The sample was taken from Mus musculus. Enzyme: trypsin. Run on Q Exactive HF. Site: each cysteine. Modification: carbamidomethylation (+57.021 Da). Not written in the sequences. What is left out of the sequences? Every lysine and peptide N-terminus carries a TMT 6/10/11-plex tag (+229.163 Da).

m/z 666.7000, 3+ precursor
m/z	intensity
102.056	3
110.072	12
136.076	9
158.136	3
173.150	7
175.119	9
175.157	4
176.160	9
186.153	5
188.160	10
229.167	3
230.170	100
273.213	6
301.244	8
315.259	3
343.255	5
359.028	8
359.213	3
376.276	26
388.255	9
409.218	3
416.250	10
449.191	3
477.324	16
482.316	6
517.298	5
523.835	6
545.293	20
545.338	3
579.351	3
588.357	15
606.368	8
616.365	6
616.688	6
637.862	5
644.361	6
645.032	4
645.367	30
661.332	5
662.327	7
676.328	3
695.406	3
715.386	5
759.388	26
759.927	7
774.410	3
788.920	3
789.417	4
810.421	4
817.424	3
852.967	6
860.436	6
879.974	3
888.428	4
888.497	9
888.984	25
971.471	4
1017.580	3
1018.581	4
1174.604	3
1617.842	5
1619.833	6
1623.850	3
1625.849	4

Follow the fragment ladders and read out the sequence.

The precursor at m/z 666.7000, charge 3+, has a neutral mass of 1997.078 Da.

y fragments, read from the C-terminus, starting with one water and one proton (19.018):
y1 376.276: +357.258 = K(+229.16)
y2 477.324: +101.048 = T
y3 606.368: +129.044 = E
Intact peptide (MH+) less the final y ion: 1391.72 = a stretch of undetermined residues

In the b series, reading runs from the N-terminus and begins at a proton (1.007):
b1 416.250: +415.243 = W with the terminal +229.16
b2 545.293: +129.043 = E
b3 644.361: +99.068 = V
b4 759.388: +115.027 = D
b5 888.428: +129.040 = E

Joining the ladders at b 888.428 and y 606.368: 504.30 = a gap, perhaps K(+229.16) + M(+15.99)

Result: WEVDE[504.30]ETK, incomplete where a mass is shown.

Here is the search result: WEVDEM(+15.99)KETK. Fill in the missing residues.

504.30: M(+15.99)K(+229.16), 504.293 by calculation
Calculated mass 1997.075 Da; observed 1997.078 Da.

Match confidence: 99%
What each peak is: 230.170 -> whole tag; 645.367 -> precursor-CH4SO+++; 376.276 -> y1; 759.388 -> b4; 545.293 -> b2; 477.324 -> y2; 588.357 -> y3-H2O; 416.250 -> b1; 388.255 -> a1; 606.368 -> y3; 616.365 -> a3; 644.361 -> b3; 482.316 -> y4++; 860.436 -> a5; 517.298 -> a2; 971.471 -> b6-CH4SO; 888.428 -> b5; 102.056 -> imm. E